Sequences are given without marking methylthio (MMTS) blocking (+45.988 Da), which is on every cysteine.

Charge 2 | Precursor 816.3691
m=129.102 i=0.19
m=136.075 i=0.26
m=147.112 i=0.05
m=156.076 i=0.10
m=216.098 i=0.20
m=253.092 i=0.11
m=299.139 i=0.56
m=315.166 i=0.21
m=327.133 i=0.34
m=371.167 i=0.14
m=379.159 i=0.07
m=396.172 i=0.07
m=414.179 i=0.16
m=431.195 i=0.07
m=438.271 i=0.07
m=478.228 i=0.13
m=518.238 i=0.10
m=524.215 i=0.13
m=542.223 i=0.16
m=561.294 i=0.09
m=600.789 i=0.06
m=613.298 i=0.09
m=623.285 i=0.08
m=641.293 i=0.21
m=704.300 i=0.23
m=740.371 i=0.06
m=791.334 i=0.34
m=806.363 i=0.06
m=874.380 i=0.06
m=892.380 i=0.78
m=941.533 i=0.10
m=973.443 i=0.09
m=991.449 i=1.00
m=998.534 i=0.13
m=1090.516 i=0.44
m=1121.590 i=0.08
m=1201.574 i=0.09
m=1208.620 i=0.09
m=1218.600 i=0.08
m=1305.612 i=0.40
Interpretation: YYSQVVTSGEFSQH (confidence 0.99)
Modified residues: none; Calculated monoisotopic mass: 1630.7264 Da; Precursor mass error: -1.7 ppm; Matched intensity: 82%; Cleavages seen: 9 of 13; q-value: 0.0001; Stretches of unproven order: S3-Q4, G9-E10, S12-Q13
Assigned peaks:
m=129.102 i=0.19 [?]
m=136.075 i=0.26 [Imm-Y]
m=147.112 i=0.05 [?]
m=156.076 i=0.10 [y1]
m=216.098 i=0.20 [int. SQ]
m=253.092 i=0.11 [?]
m=299.139 i=0.56 [a2]
m=315.166 i=0.21 [int. SQV]
m=327.133 i=0.34 [b2]
m=371.167 i=0.14 [y3]
m=379.159 i=0.07 [int. YSQ]
m=396.172 i=0.07 [y7(2+)]
m=414.179 i=0.16 [?]
m=431.195 i=0.07 [?]
m=438.271 i=0.07 [?]
m=478.228 i=0.13 [int. YSQV]
m=518.238 i=0.10 [y4]
m=524.215 i=0.13 [b4-H2O]
m=542.223 i=0.16 [b4]
m=561.294 i=0.09 [?]
m=600.789 i=0.06 [y11-H2O(2+)]
m=613.298 i=0.09 [a5]
m=623.285 i=0.08 [b5-H2O]
m=641.293 i=0.21 [b5]
m=704.300 i=0.23 [y6]
m=740.371 i=0.06 [b6]
m=791.334 i=0.34 [y7]
m=806.363 i=0.06 [?]
m=874.380 i=0.06 [y8-H2O]
m=892.380 i=0.78 [y8]
m=941.533 i=0.10 [?]
m=973.443 i=0.09 [y9-H2O]
m=991.449 i=1.00 [y9]
m=998.534 i=0.13 [?]
m=1090.516 i=0.44 [y10]
m=1121.590 i=0.08 [?]
m=1201.574 i=0.09 [?]
m=1208.620 i=0.09 [?]
m=1218.600 i=0.08 [?]
m=1305.612 i=0.40 [y12]

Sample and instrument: Sample origin: Paramecium triaurelia. The digest was prepared with trypsin. What were the spectra measured on? LTQ Orbitrap Elite.